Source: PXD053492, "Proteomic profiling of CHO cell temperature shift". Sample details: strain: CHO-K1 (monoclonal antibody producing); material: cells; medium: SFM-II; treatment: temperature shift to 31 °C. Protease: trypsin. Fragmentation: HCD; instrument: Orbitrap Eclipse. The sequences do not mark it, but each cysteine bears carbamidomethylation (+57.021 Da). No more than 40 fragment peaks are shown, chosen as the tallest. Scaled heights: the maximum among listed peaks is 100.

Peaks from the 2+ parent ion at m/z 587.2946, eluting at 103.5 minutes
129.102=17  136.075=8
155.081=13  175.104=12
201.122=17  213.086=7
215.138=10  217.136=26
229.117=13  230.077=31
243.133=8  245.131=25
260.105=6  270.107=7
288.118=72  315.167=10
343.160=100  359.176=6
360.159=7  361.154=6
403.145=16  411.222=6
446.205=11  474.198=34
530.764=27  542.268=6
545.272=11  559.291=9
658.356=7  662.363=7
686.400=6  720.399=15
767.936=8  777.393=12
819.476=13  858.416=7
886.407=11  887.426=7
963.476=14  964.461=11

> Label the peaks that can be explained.
288.12 [y3] | 403.15 [y4] | 260.11 [b2] | 361.15 [b3] | 545.27 [b5] | 658.36 [b6] | 270.11 [y3-H2O]

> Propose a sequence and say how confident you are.
VCTLAIIDPGD
Chance of being right: 99%

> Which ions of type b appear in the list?
b2, b3, b5 and b6.

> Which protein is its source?
Large ribosomal subunit protein eL30 (LOC113837473, A0A9J7H854), residues 91 to 101; number of other genes with the same peptide: 5.